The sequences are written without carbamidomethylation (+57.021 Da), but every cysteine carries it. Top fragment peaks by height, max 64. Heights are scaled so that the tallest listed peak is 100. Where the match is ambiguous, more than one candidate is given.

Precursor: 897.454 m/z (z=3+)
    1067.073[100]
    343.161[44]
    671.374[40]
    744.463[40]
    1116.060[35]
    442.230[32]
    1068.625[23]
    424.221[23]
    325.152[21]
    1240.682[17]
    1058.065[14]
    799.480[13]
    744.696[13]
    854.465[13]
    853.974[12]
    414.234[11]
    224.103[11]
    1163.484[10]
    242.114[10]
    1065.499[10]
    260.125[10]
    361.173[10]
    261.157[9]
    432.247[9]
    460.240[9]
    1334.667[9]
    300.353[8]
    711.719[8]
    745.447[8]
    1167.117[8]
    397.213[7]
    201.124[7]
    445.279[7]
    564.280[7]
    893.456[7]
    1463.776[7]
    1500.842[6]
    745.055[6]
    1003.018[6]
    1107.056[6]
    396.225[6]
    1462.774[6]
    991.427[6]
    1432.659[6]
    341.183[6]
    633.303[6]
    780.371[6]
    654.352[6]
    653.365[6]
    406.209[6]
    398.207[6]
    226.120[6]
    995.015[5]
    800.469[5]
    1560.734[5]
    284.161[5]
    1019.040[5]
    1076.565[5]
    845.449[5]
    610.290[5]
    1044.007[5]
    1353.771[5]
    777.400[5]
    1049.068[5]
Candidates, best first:
1. TGTTVPESIHS[+79.9663]FIGDGLVKPEALNK (confidence 0.85)
2. TGTTVPES[+79.9663]IHSFIGDGLVKPEALNK (confidence 0.15)
The site of the modification is ambiguous.
Calculated monoisotopic mass: 2689.3364 Da; Taxon: Homo sapiens; Order not shown by the fragments: T1-T3, P6-E7, S8-S11, G14-V18, P20-E21, A22-L23, N24-K25
Ions assigned under the best match:
TV internal	201.12
b3-H2O	242.11
b3	260.13
y2	261.16
b4-H2O	343.16
b4	361.17
a5	432.25
b5-H2O	442.23
y4	445.28
b5	460.24
PESIH internal	564.28
y6-H2O	653.37
y6-NH3	654.35
y6	671.37
y7	799.48
y16-H3PO4++	853.97
y18++	1003.02
y20-H3PO4++	1067.07
y20-H2O++	1107.06
y20++	1116.06
y22-H3PO4++	1167.12
y12	1240.68
y13	1353.77
b13-H2O	1432.66
y14	1500.84

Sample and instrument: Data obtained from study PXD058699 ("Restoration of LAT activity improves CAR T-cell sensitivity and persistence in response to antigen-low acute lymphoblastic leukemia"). This sample is of Homo sapiens origin. The peptides result from digestion with trypsin. Instrument and fragmentation method: Q Exactive HF-X, HCD.